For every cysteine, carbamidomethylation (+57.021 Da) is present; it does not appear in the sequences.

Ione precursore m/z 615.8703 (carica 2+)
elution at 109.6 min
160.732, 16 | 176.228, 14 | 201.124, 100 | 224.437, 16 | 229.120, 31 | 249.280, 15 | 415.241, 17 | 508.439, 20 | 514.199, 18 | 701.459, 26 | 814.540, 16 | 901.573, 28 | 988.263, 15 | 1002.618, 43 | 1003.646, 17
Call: DLTSINLLLTK
Match confidence: 0.90
Modifications: none
Formula: C55H99N13O18
Calculated mass: 1229.7231 Da
Intensity explained: 62%
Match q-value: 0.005
Measured neutral mass: 1229.726 Da
Peak annotations: 201.124: a2, 1002.618: y9, 229.120: b2, 901.573: y8, 701.459: y6, 814.540: y7

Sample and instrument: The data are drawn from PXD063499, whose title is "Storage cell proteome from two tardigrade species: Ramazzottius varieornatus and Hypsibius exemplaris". The study covers Ramazzottius varieornatus and Hypsibius exemplaris. Conditions of this sample: material: storage cells; treatment: starved 48 h. Proteins were digested with trypsin. The instrument was Orbitrap Exploris 480, and the fragmentation method was HCD.